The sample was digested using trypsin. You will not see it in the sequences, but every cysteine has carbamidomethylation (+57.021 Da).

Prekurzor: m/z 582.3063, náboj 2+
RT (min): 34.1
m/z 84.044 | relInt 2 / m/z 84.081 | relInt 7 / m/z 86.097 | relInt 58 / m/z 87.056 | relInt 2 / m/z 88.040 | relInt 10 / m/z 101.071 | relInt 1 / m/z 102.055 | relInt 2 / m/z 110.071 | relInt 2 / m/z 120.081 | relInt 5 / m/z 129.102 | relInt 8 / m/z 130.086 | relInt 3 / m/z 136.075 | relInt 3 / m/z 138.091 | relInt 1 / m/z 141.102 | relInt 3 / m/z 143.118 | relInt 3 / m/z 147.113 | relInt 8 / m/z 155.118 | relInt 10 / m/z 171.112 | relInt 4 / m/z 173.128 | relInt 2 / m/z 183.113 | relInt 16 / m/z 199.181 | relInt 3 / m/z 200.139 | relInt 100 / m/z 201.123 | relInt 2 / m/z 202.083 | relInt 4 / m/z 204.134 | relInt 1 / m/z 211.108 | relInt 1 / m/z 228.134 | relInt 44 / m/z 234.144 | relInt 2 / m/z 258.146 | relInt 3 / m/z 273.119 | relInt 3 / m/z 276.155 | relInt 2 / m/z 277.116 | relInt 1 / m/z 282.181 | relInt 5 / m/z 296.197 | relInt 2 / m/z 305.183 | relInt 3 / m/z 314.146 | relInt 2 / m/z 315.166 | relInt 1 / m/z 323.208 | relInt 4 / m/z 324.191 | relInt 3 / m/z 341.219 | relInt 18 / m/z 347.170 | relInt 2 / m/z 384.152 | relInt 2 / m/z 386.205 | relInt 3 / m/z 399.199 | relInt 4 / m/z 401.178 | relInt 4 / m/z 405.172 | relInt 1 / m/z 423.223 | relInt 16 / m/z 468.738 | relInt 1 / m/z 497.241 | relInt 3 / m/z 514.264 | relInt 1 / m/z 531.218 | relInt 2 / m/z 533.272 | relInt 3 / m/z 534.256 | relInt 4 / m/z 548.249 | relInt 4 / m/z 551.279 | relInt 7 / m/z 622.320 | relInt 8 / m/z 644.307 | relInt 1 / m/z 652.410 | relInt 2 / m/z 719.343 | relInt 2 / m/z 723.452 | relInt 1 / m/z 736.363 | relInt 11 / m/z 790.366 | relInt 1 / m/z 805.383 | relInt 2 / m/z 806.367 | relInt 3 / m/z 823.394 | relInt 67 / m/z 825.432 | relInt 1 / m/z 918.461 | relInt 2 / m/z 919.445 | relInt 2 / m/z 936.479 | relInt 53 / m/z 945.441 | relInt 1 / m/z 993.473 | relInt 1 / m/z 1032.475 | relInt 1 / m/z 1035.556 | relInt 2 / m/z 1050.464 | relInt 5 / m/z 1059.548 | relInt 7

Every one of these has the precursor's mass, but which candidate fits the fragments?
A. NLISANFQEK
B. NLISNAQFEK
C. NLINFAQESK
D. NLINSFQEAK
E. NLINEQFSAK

B, i.e. NLISNAQFEK.

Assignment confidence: 99%
Matched peaks: 84.044: imm. E-H2O; 84.081: imm. K-NH3; 86.097: imm. L/I; 87.056: a1; 101.071: imm. Q; 102.055: imm. E; 120.081: imm. F; 129.102: y1-H2O; 130.086: y1-NH3; 147.113: y1; 173.128: internal IS-CO; 183.113: internal IS-H2O; 200.139: a2; 201.123: internal IS; 202.083: internal SN; 211.108: b2-NH3; 228.134: b2; 258.146: y2-H2O; 273.119: internal SNA; 276.155: y2; 277.116: internal FE; 314.146: internal NAQ; 315.166: internal ISN; 323.208: b3-H2O; 324.191: b3-NH3; 341.219: b3; 347.170: internal AQF; 386.205: internal ISNA; 401.178: internal SNAQ; 423.223: y3; 468.738: y8(2+); 533.272: y4-H2O; 534.256: y4-NH3; 551.279: y4; 622.320: y5; 719.343: y6-NH3; 736.363: y6; 805.383: y7-H2O; 806.367: y7-NH3; 823.394: y7; 918.461: y8-H2O; 919.445: y8-NH3; 936.479: y8